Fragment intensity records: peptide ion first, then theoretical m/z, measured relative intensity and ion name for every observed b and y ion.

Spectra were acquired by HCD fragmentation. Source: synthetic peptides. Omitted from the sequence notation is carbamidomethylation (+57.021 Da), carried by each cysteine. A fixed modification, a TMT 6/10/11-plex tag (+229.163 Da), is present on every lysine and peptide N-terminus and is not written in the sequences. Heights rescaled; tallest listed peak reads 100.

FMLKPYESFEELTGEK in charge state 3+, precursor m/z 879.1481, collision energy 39
m/z 332.197, intensità 2 y4^2
m/z 376.276, intensità 100 y1
m/z 377.239, intensità 52 b1
m/z 489.814, intensità 66 b4^2
m/z 505.318, intensità 15 y2
m/z 508.279, intensità 52 b2
m/z 538.341, intensità 3 b5^2
m/z 562.340, intensità 56 y3
m/z 619.872, intensità 13 b6^2
m/z 621.363, intensità 37 b3
m/z 663.387, intensità 53 y4
m/z 684.393, intensità 33 b7^2
m/z 727.910, intensità 24 b8^2
m/z 776.472, intensità 24 y5
m/z 801.444, intensità 10 b9^2
m/z 865.965, intensità 26 b10^2
m/z 905.514, intensità 15 y6
m/z 930.486, intensità 30 b11^2
m/z 978.621, intensità 19 b4
m/z 987.028, intensità 8 b12^2
m/z 1008.041, intensità 5 y13^2
m/z 1034.557, intensità 11 y7
m/z 1037.552, intensità 2 b13^2
m/z 1064.583, intensità 3 y14^2
m/z 1066.063, intensità 1 b14^2
m/z 1130.103, intensità 4 y15^2
m/z 1130.584, intensità 6 b15^2
m/z 1181.625, intensità 6 y8
m/z 1238.737, intensità 2 b6
m/z 1268.657, intensità 9 y9
m/z 1367.780, intensità 2 b7
m/z 1397.700, intensità 3 y10
m/z 1454.812, intensità 1 b8
m/z 1560.763, intensità 1 y11
m/z 1601.880, intensità 2 b9
m/z 1657.816, intensità 5 y12

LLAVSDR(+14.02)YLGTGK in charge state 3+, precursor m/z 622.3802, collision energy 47
m/z 343.254, intensità 100 b1
m/z 376.276, intensità 19 y1
m/z 433.297, intensità 35 y2
m/z 456.338, intensità 59 b2
m/z 499.813, intensità 3 b7^2
m/z 519.319, intensità 14 y7^2
m/z 527.375, intensità 76 b3
m/z 534.345, intensità 17 y3
m/z 576.832, intensità 1 y8^2
m/z 591.366, intensità 61 y4
m/z 620.348, intensità 2 y9^2
m/z 626.444, intensità 27 b4
m/z 666.398, intensità 1 b10^2
m/z 704.450, intensità 24 y5
m/z 713.476, intensità 8 b5
m/z 761.943, intensità 3 y12^2
m/z 828.503, intensità 21 b6
m/z 867.514, intensità 11 y6

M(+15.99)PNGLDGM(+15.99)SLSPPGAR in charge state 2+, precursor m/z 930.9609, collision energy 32
m/z 175.119, intensità 6 y1
m/z 377.206, intensità 28 b1
m/z 400.230, intensità 2 y4
m/z 497.283, intensità 17 y5
m/z 584.315, intensità 5 y6
m/z 645.323, intensità 3 b4
m/z 697.399, intensità 3 y7
m/z 742.862, intensità 5 y15^2
m/z 784.431, intensità 3 y8
m/z 873.434, intensità 8 b6
m/z 931.467, intensità 100 y9
m/z 988.488, intensità 14 y10
m/z 1103.515, intensità 3 y11
m/z 1216.599, intensità 2 y12
m/z 1273.620, intensità 3 y13
m/z 1364.639, intensità 2 b11
m/z 1484.716, intensità 12 y15